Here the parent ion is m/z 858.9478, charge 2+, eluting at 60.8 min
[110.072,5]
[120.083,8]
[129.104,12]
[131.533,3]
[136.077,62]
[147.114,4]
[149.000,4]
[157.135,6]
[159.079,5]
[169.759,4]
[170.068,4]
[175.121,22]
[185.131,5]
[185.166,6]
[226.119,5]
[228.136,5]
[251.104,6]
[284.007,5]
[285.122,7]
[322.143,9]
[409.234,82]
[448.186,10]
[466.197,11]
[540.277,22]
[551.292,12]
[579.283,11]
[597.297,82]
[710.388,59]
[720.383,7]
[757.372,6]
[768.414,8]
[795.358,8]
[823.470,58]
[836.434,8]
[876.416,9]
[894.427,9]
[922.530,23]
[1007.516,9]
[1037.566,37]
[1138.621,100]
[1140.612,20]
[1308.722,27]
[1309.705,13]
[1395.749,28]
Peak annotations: 175.121: y1 +R; 409.234: y3 +PH; 540.277: y4 +M; 597.297: y5 +G; 710.388: y6 +I; 823.470: y7 +I; 922.530: y8 +V; 1037.566: y9 +D; 1138.621: y10 +T; 1308.722: y12 +GI; 1395.749: y13 +S; 159.079: b2 +SA; 322.143: b3 +Y; 466.197: b5 +SG; 579.283: b6 +I; 795.358: b8 +TD; 894.427: b9 +V; 1007.516: b10 +I; 448.186: b5-H2O; 876.416: b9-H2O; 551.292: a6; 251.104: YS internal; 110.072: Imm-H; 136.077: Imm-Y
ID: SAYSGITDVIIGMPHR, firm, 99%
Formula: C75H121N21O23S | Error: +8.5 ppm | Share of listed intensity explained: 83% | Backbone bonds with an ion: 13 of 15 | From protein: 2-oxoadipate dehydrogenase complex component E1 (DHTKD1, Q96HY7) | Residues: 209-224 | Species: Homo sapiens | Measured neutral mass: 1715.881 Da | Order not fixed by the main ion series: S1-A2, P14-H15

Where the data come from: Derived from Homo sapiens. Fragmentation: HCD.